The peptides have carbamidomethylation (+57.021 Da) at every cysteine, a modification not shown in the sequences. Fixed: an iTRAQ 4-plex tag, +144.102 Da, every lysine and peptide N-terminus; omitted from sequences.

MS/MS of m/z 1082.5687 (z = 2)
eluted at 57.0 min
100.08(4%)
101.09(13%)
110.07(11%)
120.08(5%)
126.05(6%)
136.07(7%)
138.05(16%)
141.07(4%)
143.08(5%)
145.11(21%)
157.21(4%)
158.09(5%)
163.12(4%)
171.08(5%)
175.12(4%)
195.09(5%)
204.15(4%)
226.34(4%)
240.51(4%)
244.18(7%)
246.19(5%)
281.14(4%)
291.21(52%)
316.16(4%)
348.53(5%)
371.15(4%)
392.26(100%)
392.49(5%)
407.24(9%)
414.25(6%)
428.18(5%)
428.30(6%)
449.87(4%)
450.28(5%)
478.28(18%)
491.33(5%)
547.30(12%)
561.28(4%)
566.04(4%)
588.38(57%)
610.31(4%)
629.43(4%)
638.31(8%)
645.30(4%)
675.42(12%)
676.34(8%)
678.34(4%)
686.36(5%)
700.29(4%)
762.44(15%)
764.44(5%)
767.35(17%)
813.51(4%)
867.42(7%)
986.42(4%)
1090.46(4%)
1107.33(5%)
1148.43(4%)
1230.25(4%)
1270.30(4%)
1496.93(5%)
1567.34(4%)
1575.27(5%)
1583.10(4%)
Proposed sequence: VYACEVTHQGLSSPVTK
Match confidence: 99%
Mods: only the fixed ones
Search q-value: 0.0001
Stretches of unproven order: V6-G10
Ion assignments: y1 at 291.21 | y2 at 392.26 | y3 at 491.33 | y4 at 588.38 | y5 at 675.42 | y6 at 762.44 | b1 at 244.18 | b2 at 407.24 | b3 at 478.28 | b4 at 638.31 | b5 at 767.35 | b10(2+) at 645.30 | a3 at 450.28 | a4 at 610.31 | imm(H) at 110.07 | imm(Y) at 136.07 | intact tag at 145.11

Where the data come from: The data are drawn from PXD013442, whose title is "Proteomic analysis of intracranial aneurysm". The origin of the sample is Homo sapiens. Sample details: material: brain vessel tissue; groups in itraq mix: control and three intracranial aneurysm subgroups (pooled). Proteolysis was carried out with trypsin. The spectra come from LTQ Orbitrap, and fragmentation was by HCD.